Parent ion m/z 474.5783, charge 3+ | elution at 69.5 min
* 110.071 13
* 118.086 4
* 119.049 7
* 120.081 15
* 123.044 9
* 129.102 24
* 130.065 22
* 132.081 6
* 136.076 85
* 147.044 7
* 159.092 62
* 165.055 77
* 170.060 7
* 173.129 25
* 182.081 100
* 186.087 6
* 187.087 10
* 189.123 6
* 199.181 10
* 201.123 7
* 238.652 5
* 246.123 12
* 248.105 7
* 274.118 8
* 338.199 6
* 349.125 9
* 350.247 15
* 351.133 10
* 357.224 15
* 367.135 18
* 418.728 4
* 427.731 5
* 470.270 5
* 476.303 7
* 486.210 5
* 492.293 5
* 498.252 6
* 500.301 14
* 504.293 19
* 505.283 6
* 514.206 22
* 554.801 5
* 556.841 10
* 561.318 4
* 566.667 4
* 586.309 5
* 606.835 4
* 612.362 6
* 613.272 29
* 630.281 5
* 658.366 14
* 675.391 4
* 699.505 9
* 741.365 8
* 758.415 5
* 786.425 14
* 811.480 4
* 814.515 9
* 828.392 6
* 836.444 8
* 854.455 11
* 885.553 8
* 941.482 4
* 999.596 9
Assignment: NDHFVKLISWY
Assignment confidence: 0.99
Theoretical neutral mass: 1420.7139 Da; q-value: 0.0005; Protein match: Glyceraldehyde-3-phosphate dehydrogenase (GAPDH, P04406); Protein's organism: Homo sapiens; Precursor neutral mass: 1420.713 Da
Ion assignments: 182.081 is y1 +Y, 367.135 is b3 +NDH, 514.206 is b4 +F, 613.272 is b5 +V, 741.365 is b6 +K, 854.455 is b7 +L, 427.731 is b7^2+, 349.125 is b3-18, 836.444 is b7-18, 418.728 is b7-18^2+, 486.210 is a4, 246.123 is int(SW-28), 274.118 is int(SW), 110.071 is immonium H, 120.081 is immonium F, 136.076 is immonium Y, 159.092 is immonium W
Another precursor seems to contribute: SLRFPGQLNADLRKLAV (4+, m/z 475.28): 118.086 is y1, 189.123 is y2, 201.123 is b2, 357.224 is b3, 504.293 is b4, 658.366 is b6, 786.425 is b7, 814.515 is y7, 885.553 is y8, 999.596 is y9

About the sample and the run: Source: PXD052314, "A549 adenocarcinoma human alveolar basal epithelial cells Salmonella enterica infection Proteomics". Species in the dataset: Escherichia coli and Homo sapiens. A549 cells infected with Salmonella enterica; MAPP proteasome-peptide isolation, proteasome pull-down and whole-cell extract; trypsin digestion for shotgun; label-free LC-MS/MS on Orbitrap Exploris 480. No protease was used to prepare these peptides. MS/MS on Orbitrap Exploris 480, fragmentation by HCD.